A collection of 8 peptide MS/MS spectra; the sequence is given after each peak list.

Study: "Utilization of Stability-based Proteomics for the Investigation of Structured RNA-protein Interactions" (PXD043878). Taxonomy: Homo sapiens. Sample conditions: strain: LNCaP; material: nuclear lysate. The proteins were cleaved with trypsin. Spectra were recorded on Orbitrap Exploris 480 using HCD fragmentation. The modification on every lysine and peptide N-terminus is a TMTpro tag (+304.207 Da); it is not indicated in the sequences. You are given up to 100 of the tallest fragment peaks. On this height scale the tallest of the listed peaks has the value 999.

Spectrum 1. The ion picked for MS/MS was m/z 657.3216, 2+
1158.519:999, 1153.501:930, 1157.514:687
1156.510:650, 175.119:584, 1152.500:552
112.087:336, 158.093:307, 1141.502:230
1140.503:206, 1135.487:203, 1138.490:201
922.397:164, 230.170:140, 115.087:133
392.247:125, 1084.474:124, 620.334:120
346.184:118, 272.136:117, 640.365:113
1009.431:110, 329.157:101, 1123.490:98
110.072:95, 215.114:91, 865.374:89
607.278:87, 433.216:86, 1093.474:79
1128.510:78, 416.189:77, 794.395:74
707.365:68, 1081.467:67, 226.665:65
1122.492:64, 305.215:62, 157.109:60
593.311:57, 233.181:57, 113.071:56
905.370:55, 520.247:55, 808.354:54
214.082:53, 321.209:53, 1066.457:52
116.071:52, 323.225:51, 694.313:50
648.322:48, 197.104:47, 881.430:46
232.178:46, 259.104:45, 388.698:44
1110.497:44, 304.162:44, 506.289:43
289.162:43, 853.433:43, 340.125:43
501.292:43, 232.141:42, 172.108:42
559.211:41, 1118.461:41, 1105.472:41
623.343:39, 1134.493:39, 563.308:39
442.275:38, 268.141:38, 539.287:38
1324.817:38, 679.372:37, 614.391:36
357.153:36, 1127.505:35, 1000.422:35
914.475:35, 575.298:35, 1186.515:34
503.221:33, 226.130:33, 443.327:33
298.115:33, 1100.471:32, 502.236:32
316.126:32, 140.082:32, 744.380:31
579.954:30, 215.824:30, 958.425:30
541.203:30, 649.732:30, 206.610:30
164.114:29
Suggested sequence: SGGGGSSSSGGGR (confidence 99%)
Bond coverage: 12 of 12 | Precursor neutral mass: 1312.629 Da
What each peak is: R-NH3 immonium at 112.087, y1-H2O at 157.109, y1-NH3 at 158.093, y1 at 175.119, y2-NH3 at 215.114, y2 at 232.141, internal GGGS at 259.104, y3-NH3 at 272.136, y3 at 289.162, intact tag at 305.215, y4-NH3 at 329.157, y4 at 346.184, b1 at 392.247, y5-NH3 at 416.189, y5 at 433.216, y6-H2O at 502.236, y6-NH3 at 503.221, b3 at 506.289, y6 at 520.247, b4 at 563.308, y7 at 607.278, b5 at 620.334, precursor-H2O(2+) at 648.322, a6 at 679.372, y8 at 694.313, b6 at 707.365, b7 at 794.395, y10 at 808.354, a8 at 853.433, y11 at 865.374, b8 at 881.430, y12-NH3 at 905.370, y12 at 922.397

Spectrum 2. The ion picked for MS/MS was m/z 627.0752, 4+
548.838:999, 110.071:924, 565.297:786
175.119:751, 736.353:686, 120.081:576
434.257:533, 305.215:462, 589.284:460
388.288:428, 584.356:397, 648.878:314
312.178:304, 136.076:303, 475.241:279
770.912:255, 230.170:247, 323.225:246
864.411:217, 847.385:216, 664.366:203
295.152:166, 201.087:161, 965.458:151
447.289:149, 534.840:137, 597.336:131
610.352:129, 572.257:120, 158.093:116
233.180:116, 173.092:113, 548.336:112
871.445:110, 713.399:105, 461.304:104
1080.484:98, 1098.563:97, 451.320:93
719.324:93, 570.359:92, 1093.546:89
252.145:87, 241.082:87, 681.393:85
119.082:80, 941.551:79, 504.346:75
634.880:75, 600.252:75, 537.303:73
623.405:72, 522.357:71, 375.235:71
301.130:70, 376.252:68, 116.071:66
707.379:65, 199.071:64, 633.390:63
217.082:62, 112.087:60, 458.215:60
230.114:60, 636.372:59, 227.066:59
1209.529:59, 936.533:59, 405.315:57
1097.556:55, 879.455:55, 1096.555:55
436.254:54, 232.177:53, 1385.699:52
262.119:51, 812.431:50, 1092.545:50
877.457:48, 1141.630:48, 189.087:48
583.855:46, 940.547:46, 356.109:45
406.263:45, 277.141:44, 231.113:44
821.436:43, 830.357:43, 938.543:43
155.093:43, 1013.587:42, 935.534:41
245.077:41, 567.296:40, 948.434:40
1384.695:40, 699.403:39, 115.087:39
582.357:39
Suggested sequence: EMVKAEEDTQFNYHR (confidence 99%)
Bond coverage: 14 of 14 | Precursor neutral mass: 2504.272 Da
What each peak is: H immonium at 110.071, R-NH3 immonium at 112.087, F immonium at 120.081, Y immonium at 136.076, y1-NH3 at 158.093, internal AE-CO at 173.092, y1 at 175.119, internal DT-CO at 189.087, internal DT-H2O at 199.071, internal AE at 201.087, internal DT at 217.082, internal ED-H2O at 227.066, internal TQ at 230.114, internal ED at 245.077, internal FN at 262.119, y2-NH3 at 295.152, internal YH at 301.130, intact tag at 305.215, y2 at 312.178, a1 at 406.263, b1 at 434.257, y3-NH3 at 458.215, y3 at 475.241, internal KA at 504.346, a2 at 537.303, b4(2+) at 548.838, b2 at 565.297, y4-NH3 at 572.257, b5(2+) at 584.356, y4 at 589.284, internal KAE at 633.390, a3 at 636.372, b6(2+) at 648.878, b3 at 664.366, b7(2+) at 713.399, y5-NH3 at 719.324, y5 at 736.353, b8(2+) at 770.912, b9-H2O(2+) at 812.431, b9(2+) at 821.436, y6-NH3 at 847.385, y6 at 864.411, y7-NH3 at 948.434, y7 at 965.458, y8 at 1080.484, b13(2+) at 1097.556, y9 at 1209.529

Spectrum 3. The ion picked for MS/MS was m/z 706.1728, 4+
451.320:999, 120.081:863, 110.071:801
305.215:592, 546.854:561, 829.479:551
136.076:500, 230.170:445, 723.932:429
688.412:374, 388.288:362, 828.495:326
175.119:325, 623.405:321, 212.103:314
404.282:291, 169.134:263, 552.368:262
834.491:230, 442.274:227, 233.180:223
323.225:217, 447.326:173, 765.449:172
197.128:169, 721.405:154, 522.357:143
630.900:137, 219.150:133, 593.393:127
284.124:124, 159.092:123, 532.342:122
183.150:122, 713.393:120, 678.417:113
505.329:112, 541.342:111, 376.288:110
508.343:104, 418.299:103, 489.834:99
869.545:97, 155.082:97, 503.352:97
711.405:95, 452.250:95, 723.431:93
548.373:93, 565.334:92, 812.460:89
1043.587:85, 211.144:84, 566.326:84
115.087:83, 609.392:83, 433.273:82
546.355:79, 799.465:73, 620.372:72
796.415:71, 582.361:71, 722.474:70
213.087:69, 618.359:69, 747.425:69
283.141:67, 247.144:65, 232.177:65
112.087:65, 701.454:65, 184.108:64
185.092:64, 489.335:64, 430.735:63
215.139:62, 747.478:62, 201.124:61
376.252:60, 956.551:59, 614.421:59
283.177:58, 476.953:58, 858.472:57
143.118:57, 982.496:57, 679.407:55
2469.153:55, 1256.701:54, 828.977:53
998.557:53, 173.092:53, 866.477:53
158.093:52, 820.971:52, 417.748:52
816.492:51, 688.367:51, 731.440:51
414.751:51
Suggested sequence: QKLNPADAPNPVVFVATK (confidence 99%)
Bond coverage: 12 of 17 | Precursor neutral mass: 2820.662 Da
What each peak is: F immonium at 120.081, internal NPA at 283.141, internal PAD at 284.124, intact tag at 305.215, b1 at 433.273, y1 at 451.320, b3(2+) at 489.834, b4(2+) at 546.854, y2 at 552.368, y3 at 623.405, b6(2+) at 630.900, b7-H2O(2+) at 679.407, b7(2+) at 688.412, y4 at 722.474, b8(2+) at 723.932, b10-NH3(2+) at 820.971, b10(2+) at 829.479, y5 at 869.545

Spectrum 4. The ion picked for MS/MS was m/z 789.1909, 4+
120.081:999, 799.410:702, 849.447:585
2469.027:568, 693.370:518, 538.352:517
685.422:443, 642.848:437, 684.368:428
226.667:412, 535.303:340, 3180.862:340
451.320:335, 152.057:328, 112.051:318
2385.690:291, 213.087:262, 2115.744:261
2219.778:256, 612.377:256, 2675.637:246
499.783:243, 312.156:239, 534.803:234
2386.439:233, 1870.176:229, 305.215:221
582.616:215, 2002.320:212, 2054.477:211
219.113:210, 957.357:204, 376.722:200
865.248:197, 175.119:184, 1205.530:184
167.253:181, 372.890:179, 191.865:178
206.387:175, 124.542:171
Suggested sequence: GIHSAIDASQTPDVVFASILAAFSK (confidence 90%)
Bond coverage: 9 of 24 | Precursor neutral mass: 3152.734 Da
What each peak is: F immonium at 120.081, internal PD at 213.087, internal FA at 219.113, intact tag at 305.215, internal PDV at 312.156, b5-H2O(2+) at 376.722, y1 at 451.320, b7(2+) at 499.783, b8(2+) at 535.303, y2 at 538.352, b3 at 612.377, b10(2+) at 642.848, b11-H2O(2+) at 684.368, y3 at 685.422, b11(2+) at 693.370, b13(2+) at 799.410

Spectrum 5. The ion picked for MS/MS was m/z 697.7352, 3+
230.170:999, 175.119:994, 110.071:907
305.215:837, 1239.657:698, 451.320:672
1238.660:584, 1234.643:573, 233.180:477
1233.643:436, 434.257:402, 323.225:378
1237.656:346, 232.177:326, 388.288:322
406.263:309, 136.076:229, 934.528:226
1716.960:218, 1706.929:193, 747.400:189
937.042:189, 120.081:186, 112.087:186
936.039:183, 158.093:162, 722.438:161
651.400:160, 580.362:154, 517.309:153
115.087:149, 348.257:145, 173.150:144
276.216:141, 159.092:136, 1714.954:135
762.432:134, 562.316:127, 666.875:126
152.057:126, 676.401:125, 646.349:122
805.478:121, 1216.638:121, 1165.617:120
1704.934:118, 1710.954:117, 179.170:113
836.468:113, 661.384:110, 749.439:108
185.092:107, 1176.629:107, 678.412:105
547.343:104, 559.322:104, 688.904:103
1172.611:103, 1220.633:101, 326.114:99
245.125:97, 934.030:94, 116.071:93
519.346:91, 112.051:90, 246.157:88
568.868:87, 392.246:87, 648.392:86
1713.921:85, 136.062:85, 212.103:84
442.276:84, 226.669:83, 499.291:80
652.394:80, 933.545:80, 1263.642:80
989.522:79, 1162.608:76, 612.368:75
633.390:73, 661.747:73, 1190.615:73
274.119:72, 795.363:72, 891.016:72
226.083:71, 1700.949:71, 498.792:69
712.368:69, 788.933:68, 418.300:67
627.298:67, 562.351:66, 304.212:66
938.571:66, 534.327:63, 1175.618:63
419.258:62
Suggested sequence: ELNKEM[Oxidation]AAEK (confidence 90%)
Bond coverage: 7 of 9 | Precursor neutral mass: 2090.184 Da
What each peak is: intact tag at 305.215, a1 at 406.263, b1 at 434.257, y1 at 451.320, a2 at 519.346, b2 at 547.343, y2-H2O at 562.351, y2 at 580.362, a3 at 633.390, y3 at 651.400, b3 at 661.384, precursor-CH4SO(3+) at 676.401, y4 at 722.438, y5-CH4SO at 805.478

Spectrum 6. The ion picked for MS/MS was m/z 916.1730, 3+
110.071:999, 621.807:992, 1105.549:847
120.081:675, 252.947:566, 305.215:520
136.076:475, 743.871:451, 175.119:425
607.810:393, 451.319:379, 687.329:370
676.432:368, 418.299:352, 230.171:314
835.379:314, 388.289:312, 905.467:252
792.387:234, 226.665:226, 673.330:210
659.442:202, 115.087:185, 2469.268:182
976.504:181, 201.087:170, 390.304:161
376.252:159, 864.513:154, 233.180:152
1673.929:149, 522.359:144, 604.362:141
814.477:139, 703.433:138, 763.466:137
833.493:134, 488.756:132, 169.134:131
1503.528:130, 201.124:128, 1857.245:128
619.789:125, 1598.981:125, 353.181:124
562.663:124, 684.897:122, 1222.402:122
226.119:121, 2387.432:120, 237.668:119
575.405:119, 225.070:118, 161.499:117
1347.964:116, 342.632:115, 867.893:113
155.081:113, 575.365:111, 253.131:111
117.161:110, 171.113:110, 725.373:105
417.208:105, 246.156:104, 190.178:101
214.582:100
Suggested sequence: DEGWLAEHMLILGITSPAGK (confidence 98%)
Bond coverage: 11 of 19 | Precursor neutral mass: 2745.497 Da
What each peak is: H immonium at 110.071, internal PAG at 226.119, intact tag at 305.215, y1 at 451.319, b8(2+) at 621.807, y4 at 676.432, b9(2+) at 687.329, b10(2+) at 743.871, y5 at 763.466, b4 at 792.387, y6 at 864.513, b5 at 905.467, b6 at 976.504, b7 at 1105.549

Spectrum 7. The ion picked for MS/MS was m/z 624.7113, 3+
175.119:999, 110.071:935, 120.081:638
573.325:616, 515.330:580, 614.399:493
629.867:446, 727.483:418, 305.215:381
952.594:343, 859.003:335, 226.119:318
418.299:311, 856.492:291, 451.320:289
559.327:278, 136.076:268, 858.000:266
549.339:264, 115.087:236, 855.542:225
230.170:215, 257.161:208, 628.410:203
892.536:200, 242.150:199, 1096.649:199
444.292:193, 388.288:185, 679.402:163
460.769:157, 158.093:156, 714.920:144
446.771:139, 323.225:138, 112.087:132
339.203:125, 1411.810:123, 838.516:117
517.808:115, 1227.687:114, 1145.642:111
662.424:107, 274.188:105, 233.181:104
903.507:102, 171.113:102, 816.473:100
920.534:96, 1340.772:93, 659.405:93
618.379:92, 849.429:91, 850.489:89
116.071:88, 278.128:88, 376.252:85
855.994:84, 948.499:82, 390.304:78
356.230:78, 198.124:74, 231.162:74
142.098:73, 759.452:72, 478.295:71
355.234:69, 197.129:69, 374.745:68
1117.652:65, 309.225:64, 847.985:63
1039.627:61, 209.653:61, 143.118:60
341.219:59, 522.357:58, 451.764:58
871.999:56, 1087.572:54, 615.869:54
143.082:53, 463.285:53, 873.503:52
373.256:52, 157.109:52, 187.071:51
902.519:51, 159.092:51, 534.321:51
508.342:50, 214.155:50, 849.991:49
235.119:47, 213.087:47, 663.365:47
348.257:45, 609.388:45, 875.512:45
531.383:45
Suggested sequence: RALMGSPQLVAAVVR (confidence 99%)
Bond coverage: 14 of 14 | Precursor neutral mass: 1871.112 Da
What each peak is: R-NH3 immonium at 112.087, internal AA-CO at 115.087, internal AA at 143.082, internal VA-CO at 143.118, y1-H2O at 157.109, y1-NH3 at 158.093, internal VA at 171.113, y1 at 175.119, internal PQ-CO at 198.124, internal QL-CO at 214.155, internal PQ at 226.119, b1(2+) at 231.162, internal QL at 242.150, y2-NH3 at 257.161, y2 at 274.188, intact tag at 305.215, b3(2+) at 323.225, internal PQL at 339.203, internal QLV at 341.219, internal LVAA at 355.234, y3-NH3 at 356.230, y3 at 373.256, y4 at 444.292, b6-H2O(2+) at 451.764, b6(2+) at 460.769, y5 at 515.330, b8(2+) at 573.325, y6 at 614.399, b3-NH3 at 628.410, b9(2+) at 629.867, b10(2+) at 679.402, b11(2+) at 714.920, y7 at 727.483, b4-NH3 at 759.452, b5-NH3 at 816.473, y8-NH3 at 838.516, y8 at 855.542, a6 at 892.536, b6-H2O at 902.519, b6-NH3 at 903.507, b6 at 920.534, y9 at 952.594, y10 at 1039.627, y11 at 1096.649, a8 at 1117.652, b8 at 1145.642, y12 at 1227.687, y13 at 1340.772, y14 at 1411.810

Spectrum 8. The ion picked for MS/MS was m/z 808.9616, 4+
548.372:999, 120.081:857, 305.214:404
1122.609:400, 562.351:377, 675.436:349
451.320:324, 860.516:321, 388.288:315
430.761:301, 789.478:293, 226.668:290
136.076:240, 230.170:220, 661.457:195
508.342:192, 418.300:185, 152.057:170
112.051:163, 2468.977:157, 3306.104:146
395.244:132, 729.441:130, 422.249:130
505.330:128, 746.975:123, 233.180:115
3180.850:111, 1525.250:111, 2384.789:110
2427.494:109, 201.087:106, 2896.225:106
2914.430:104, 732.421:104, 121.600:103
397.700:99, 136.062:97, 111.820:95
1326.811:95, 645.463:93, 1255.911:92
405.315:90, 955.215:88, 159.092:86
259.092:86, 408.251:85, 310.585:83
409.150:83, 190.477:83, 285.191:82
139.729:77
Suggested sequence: LSGLNAFDIAEELVKTM[Oxidation]DLPK (confidence 99%)
Bond coverage: 10 of 20 | Precursor neutral mass: 3231.817 Da
What each peak is: F immonium at 120.081, internal AE at 201.087, internal EE at 259.092, intact tag at 305.214, b1 at 418.300, y1 at 451.320, b2 at 505.330, y2 at 548.372, b3 at 562.351, internal LVK at 645.463, y3 at 661.457, b4 at 675.436, b5 at 789.478, b6 at 860.516, b8 at 1122.609